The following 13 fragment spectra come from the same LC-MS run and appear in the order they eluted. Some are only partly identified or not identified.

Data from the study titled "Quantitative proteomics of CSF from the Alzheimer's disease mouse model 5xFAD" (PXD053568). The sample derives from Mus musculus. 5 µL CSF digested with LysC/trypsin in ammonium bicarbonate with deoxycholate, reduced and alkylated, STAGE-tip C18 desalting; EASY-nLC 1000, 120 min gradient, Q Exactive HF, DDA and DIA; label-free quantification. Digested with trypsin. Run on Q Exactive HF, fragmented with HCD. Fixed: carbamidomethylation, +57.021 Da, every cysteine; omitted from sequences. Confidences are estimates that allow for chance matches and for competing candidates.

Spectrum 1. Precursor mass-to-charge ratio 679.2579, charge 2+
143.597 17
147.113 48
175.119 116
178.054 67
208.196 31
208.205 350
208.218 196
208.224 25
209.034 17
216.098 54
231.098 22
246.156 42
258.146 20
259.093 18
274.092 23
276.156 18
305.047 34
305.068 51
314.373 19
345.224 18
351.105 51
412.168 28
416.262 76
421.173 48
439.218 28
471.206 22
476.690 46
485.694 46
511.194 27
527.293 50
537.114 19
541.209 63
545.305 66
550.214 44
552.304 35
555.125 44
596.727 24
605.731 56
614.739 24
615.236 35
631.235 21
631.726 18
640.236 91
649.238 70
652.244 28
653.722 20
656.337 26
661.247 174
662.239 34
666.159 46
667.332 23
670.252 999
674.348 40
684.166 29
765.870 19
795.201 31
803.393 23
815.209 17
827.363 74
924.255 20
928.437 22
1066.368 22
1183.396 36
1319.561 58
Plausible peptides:
1. EEEEEEEAVAR and a calcium ion in place of two protons (+37.947 Da), position not fixed by the fragments - high, 90%
Assignments:
175.12: y1
231.10: a2
246.16: y2
259.09: b2
345.22: y3
416.26: y4
527.29: y5-H2O
537.11: b4-H2O
541.21: y9-H2O 2+
545.31: y5
550.21: y9 2+
555.13: b4
605.73: y10-H2O 2+
614.74: y10 2+
615.24: y10 2+ isotope
656.34: y6-H2O
666.16: b5-H2O
670.25: precursor-H2O 2+
674.35: y6
684.17: b5
795.20: b6-H2O
803.39: y7
1183.40: b10

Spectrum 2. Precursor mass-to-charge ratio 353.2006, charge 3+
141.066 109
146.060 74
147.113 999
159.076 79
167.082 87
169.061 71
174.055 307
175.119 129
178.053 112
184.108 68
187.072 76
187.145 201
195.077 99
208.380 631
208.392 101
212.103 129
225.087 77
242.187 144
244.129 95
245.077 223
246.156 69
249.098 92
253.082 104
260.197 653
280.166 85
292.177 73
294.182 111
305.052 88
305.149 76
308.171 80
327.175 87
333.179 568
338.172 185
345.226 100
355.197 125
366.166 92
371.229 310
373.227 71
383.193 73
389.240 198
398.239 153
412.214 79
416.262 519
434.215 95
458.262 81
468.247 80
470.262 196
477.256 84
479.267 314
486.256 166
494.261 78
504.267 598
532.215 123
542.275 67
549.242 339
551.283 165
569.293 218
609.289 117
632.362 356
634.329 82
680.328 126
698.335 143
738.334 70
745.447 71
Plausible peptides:
1. T[Dehydrated]QTLKDELK - high, 85%
Explained intensity: 38%
Assignments:
147.11: y1
184.11: a2
195.08: b2-NH3
212.10: b2
242.19: y2-H2O
260.20: y2
308.17: y5-NH3 2+
371.23: y3-H2O
373.23: y6 2+
389.24: y3
458.26: internal TLKD
479.27: y8-NH3 2+
486.26: y4-H2O
504.27: y4
632.36: y5
745.45: y6

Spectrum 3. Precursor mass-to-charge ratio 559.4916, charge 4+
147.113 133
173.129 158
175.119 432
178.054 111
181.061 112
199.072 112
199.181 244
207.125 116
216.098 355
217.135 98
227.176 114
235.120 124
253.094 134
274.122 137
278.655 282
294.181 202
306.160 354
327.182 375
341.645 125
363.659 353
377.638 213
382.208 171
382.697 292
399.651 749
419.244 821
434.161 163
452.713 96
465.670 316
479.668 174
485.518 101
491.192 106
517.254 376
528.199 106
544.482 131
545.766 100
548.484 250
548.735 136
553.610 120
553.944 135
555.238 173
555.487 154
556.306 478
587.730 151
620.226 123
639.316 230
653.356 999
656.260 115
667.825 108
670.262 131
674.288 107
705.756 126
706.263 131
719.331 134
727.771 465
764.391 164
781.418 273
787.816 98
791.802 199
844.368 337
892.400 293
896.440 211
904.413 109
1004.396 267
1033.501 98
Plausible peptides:
1. SQTNLTDCPFHDQPHLMR with a calcium ion in place of two protons (+37.947 Da); the site is not settled - high, 90%
Assignments:
175.12: y1
199.07: b2-NH3
207.13: internal PH-CO
216.10: b2
235.12: internal PH
253.09: internal HD
278.66: y4 2+
306.16: y2
327.18: y5 2+
382.70: y6-NH3 2+
419.24: y3
517.25: y8 2+
555.24: precursor-NH3 4+
555.49: precursor-NH3 4+ isotope
556.31: y4
639.32: y10 2+
653.36: y5
670.26: b11 2+
719.33: y11 2+
727.77: b12 2+
764.39: y6-NH3
781.42: y6
791.80: b13 2+
896.44: y7
1033.50: y8

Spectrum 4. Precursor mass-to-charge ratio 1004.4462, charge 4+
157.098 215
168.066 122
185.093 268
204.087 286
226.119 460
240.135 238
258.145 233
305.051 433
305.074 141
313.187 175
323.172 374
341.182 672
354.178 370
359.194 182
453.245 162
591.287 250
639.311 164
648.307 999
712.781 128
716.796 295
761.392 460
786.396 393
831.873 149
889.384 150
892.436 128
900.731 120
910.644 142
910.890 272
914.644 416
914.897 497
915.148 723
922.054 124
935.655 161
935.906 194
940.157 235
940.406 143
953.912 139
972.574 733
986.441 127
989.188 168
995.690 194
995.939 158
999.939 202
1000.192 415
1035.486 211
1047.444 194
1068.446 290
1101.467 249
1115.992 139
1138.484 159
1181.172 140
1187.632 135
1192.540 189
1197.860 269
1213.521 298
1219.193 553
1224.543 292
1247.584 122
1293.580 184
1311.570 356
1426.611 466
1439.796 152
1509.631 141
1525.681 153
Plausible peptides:
1. VGTTPQQVADSDDDHSEGGLVENHVDGTM[Oxidation]NMLGGGSSAGR isolated at M+1 - low, 50%
2. VGTTPQQVADSDDDHSEGGLVEN[Deamidated]HVDGTM[Oxidation]NMLGGGSSAGR - very low, 35%
3. VGTTPQQVADSDDDHSEGGLVENHVDGTMNM[Oxidation]LGGGSSAGR isolated at M+1 - very low, 5%
Assignments, taking the likeliest candidate:
157.10: b2
240.14: b3-H2O
258.15: b3
341.18: b4-H2O
354.18: internal PQQ
359.19: b4
453.25: internal PQQV
591.29: y7
639.31: internal PQQVAD
648.31: y8
761.39: y9
831.87: y17 2+
892.44: y10
900.73: y27 3+
999.94: precursor-NH3 4+
1000.19: precursor-NH3 4+ isotope
1068.45: y32 3+
1101.47: y33 3+
1219.19: y36 3+
1224.54: y25 2+
1247.58: y14-CH4SO
1293.58: y14-H2O
1311.57: y14
1426.61: y15
1525.68: y16

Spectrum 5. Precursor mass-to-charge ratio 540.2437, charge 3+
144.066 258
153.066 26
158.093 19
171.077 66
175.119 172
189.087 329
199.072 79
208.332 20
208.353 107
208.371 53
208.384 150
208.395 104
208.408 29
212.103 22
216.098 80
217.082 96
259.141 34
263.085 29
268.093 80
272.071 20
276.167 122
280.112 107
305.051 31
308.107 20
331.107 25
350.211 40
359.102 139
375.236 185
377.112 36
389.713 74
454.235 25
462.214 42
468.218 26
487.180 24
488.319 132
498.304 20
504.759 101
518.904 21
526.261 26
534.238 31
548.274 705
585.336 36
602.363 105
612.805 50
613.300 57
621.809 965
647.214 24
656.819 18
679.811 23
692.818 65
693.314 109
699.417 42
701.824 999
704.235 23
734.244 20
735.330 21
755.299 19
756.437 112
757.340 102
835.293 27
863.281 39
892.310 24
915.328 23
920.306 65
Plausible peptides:
1. DTCFSTEGPNLVTR, carrying a sodium ion in place of a proton (+21.982 Da) at an undetermined site - high, 90%
Assignments:
158.09: y1-NH3
175.12: y1
189.09: a2
199.07: b2-H2O
212.10: internal PN
217.08: b2
259.14: y2-NH3
276.17: y2
280.11: internal CF-CO
308.11: internal CF
350.21: y6 2+
359.10: b3-H2O
375.24: y3
377.11: b3
454.24: y8 2+
468.22: y12 3+
487.18: internal FSTE[Cation:Na]
488.32: y4
504.76: y9 2+
534.24: precursor-H2O 3+
548.27: y10 2+
585.34: y5-NH3
602.36: y5
612.81: y11-H2O 2+
613.30: y11-NH3 2+
621.81: y11 2+
692.82: y12-H2O 2+
693.31: y12-NH3 2+
699.42: y6
701.82: y12 2+
756.44: y7
835.29: a7
863.28: b7
892.31: a8
920.31: b8

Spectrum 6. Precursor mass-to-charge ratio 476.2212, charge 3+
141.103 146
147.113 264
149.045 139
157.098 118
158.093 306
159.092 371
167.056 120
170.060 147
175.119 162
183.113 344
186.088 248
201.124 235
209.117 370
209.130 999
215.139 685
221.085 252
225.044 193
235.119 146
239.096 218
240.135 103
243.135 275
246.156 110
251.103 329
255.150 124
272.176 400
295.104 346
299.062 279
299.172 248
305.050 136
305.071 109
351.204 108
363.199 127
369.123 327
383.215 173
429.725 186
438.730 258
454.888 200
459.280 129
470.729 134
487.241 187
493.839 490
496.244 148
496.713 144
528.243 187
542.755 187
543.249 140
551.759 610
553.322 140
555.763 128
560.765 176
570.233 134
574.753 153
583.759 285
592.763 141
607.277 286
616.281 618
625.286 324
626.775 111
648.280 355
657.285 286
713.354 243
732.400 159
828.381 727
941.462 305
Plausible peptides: unassigned

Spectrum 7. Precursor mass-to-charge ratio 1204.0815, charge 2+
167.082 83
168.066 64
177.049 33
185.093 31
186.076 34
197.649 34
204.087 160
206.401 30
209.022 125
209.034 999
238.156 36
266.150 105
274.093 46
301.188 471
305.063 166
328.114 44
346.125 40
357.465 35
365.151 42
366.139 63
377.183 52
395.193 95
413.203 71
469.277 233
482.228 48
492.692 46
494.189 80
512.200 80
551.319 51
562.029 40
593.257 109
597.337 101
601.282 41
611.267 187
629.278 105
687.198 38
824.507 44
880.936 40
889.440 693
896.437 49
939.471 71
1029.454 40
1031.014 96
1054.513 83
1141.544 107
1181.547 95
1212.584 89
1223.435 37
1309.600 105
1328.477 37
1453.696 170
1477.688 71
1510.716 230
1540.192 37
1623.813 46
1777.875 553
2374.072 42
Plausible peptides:
1. ESEPSVPGLGPGSASGPSTDGAPAPGK isolated at M+1 - high, 90%
Explained intensity: 55%
Assignments:
167.08: internal PS-H2O
185.09: internal PS
266.15: internal PAP
301.19: y3
328.11: b3-H2O
346.13: b3
413.20: internal EPSV
469.28: y5
512.20: b5-H2O
551.32: internal PSVPGL
597.34: y7
601.28: a6
611.27: b6-H2O
629.28: b6
889.44: y21 2+
896.44: b9
1031.01: y24 2+
1054.51: y12
1141.54: y13
1212.58: y14
1453.70: y17
1510.72: y18
1777.88: y21

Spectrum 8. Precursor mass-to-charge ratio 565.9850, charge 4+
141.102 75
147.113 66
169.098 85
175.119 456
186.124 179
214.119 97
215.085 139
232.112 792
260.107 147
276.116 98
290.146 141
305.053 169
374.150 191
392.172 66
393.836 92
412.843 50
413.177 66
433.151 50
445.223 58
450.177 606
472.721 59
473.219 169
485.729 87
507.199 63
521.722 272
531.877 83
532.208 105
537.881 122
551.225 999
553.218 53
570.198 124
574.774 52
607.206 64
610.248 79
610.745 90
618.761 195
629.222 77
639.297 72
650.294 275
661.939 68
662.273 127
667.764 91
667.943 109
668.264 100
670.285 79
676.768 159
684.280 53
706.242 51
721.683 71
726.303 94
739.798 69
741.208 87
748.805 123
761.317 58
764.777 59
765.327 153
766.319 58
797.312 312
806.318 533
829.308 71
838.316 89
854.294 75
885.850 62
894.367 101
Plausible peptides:
1. CVNVIFVGDHGMEDVTCDR and a calcium ion in place of two protons (+37.947 Da), position not fixed by the fragments - high, 90%
Assignments:
175.12: y1
186.12: internal VN-CO
214.12: internal VN
232.11: a2
260.11: b2
276.12: y4 2+
290.15: y2
374.15: b3
433.15: y3-NH3
445.22: a4
450.18: y3
473.22: b4
551.23: y4
610.25: y10 2+
610.75: y10 2+ isotope
618.76: b11 2+
650.29: y5
667.94: y17 3+
684.28: b12 2+
706.24: y12-H2O 2+
739.80: b13-H2O 2+
748.81: b13 2+
764.78: y13 2+
765.33: y6
797.31: b14-H2O 2+
806.32: b14 2+
829.31: y14-H2O 2+
838.32: y14 2+
885.85: y15-H2O 2+
894.37: y7

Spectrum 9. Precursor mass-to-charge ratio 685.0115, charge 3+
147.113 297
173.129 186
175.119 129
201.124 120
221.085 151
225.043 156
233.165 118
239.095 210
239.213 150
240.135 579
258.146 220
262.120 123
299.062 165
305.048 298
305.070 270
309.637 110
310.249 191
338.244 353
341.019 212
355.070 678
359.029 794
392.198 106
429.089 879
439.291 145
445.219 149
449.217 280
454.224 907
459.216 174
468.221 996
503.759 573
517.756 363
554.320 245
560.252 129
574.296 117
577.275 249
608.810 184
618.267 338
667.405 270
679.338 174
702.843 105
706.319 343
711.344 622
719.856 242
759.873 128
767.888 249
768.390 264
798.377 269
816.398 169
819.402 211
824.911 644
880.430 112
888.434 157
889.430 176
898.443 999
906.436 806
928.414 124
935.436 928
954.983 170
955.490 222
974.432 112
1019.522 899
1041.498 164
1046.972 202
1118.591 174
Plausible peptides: no reliable match

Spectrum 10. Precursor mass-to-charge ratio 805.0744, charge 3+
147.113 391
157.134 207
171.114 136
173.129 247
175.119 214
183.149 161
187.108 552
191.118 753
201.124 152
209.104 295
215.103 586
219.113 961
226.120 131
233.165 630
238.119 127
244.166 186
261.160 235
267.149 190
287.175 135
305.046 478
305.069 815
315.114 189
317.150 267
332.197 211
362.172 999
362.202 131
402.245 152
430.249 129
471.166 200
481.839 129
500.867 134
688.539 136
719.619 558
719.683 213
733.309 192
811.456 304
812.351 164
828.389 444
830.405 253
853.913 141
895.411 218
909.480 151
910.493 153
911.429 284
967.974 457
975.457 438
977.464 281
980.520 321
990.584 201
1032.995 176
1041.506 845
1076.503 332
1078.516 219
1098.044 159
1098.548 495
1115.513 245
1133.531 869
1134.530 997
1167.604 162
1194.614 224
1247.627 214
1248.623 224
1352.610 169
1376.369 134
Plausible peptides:
1. AFIFIDESHITHAFTWLSQK with a sodium ion in place of a proton (+21.982 Da); the site is not settled - low, 40%
Assignments:
147.11: y1
191.12: a2
219.11: b2
332.20: b3
362.20: y3
853.91: y14 2+
909.48: y7
911.43: y15 2+
967.97: y16 2+
980.52: y8
1033.00: y17-NH3 2+
1041.51: y17 2+
1098.04: y18 2+

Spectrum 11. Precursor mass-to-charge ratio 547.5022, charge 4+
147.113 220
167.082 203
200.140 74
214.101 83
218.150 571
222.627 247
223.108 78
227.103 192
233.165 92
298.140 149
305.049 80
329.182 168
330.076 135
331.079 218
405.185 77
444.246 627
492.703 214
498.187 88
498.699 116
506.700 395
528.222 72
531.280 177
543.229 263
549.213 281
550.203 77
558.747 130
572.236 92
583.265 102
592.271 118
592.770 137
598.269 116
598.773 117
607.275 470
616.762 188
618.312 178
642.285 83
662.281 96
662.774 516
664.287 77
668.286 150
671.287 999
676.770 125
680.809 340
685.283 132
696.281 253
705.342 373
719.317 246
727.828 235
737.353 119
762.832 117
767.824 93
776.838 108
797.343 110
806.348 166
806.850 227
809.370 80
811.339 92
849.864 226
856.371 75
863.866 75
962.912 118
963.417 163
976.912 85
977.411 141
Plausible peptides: no confident match

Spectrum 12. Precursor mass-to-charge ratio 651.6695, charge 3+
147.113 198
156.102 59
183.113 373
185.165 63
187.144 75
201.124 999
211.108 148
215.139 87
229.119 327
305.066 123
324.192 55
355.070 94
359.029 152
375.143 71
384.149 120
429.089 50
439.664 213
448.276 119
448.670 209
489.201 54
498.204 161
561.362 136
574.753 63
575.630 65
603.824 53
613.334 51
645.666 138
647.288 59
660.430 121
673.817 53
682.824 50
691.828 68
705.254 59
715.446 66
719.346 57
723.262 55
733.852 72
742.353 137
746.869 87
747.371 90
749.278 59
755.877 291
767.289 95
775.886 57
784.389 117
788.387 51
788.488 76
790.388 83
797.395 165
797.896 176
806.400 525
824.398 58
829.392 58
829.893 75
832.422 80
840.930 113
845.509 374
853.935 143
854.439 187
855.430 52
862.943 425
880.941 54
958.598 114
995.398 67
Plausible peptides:
1. EVLTGNDEVIGQVLSTLK with a calcium ion in place of two protons (+37.947 Da) (unlocalised) - high, 90%
Assignments:
147.11: y1
187.14: internal LT-CO
201.12: a2
211.11: b2-H2O
215.14: internal LT
229.12: b2
324.19: b3-H2O
448.28: y4
561.36: y5
575.63: y16 3+
645.67: precursor-H2O 3+
660.43: y6
746.87: y14-H2O 2+
747.37: y14-H2O 2+ isotope
749.28: b7-H2O
755.88: y14 2+
767.29: b7
788.49: y7
797.40: y15-H2O 2+
797.90: y15-H2O 2+ isotope
806.40: y15 2+
845.51: y8
853.94: y16-H2O 2+
854.44: y16-H2O 2+ isotope
862.94: y16 2+
958.60: y9
995.40: b9

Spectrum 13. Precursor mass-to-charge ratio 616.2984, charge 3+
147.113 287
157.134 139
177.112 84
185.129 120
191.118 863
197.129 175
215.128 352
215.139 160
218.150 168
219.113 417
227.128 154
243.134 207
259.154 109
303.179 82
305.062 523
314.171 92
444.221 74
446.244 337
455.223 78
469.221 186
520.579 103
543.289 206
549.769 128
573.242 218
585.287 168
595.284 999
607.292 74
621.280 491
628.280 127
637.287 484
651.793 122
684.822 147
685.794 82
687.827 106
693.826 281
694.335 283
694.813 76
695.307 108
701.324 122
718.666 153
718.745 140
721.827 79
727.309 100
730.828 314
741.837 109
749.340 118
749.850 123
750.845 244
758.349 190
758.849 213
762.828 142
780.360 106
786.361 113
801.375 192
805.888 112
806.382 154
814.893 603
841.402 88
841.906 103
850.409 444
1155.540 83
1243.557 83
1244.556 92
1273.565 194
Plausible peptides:
1. FALEIPVEFSMVPMAK with a calcium ion in place of two protons (+37.947 Da) (unlocalised) - high, 90%
Assignments:
147.11: y1
191.12: a2
218.15: y2
219.11: b2
314.17: internal ALE
446.24: y4
628.28: y11-H2O 2+
637.29: y11 2+
684.82: y12-H2O 2+
693.83: y12 2+
749.34: y13-H2O 2+
758.35: y13 2+
758.85: y13 2+ isotope
805.89: y14-H2O 2+
806.38: y14-NH3 2+
814.89: y14 2+
841.40: y15-H2O 2+
841.91: y15-H2O 2+ isotope
850.41: y15 2+
1273.57: y11